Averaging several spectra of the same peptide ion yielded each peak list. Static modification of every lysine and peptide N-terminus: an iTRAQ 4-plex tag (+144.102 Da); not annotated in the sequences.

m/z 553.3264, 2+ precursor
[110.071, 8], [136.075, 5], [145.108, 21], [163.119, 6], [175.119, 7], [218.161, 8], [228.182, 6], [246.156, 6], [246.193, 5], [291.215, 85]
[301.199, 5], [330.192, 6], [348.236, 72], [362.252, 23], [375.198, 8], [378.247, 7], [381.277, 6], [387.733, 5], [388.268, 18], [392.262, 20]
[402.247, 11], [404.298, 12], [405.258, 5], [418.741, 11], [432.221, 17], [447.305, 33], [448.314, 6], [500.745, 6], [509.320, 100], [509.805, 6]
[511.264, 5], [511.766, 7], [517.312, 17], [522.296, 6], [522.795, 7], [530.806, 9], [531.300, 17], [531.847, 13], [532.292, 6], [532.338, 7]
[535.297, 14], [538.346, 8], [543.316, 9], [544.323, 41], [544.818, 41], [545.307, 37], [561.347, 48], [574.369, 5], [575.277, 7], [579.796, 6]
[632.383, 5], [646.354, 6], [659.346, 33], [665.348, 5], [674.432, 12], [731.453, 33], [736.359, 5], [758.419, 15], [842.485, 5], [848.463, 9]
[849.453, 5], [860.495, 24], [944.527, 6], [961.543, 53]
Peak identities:
- y1 +K, 291.215
- y2 +G, 348.236
- y3 +V, 447.305
- y4 +N, 561.347
- y5 +L, 674.432
- y6 +G, 731.453
- y7 +E, 860.495
- b1 +T, 246.156
- b2 +E, 375.198
- b3 +G, 432.221
- b4 +L, 545.307
- b5 +N, 659.346
- b6 +V, 758.419
- y7-18, 842.485
- a1, 218.161
- a4, 517.312
- precursor-18^2, 544.323
- precursor-17^2, 544.818
- intact tag, 145.108
- y3 iso1, 448.314
Best candidate: TEGLNVGK, 0.99
Elemental formula: C42[13C]6H84N12[15N]2O15
Explained intensity: 53%
Bond coverage: 7 of 7
Order not shown by the fragments: none

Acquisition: The biological material was derived from Plasmodium falciparum. Frag. method: HCD.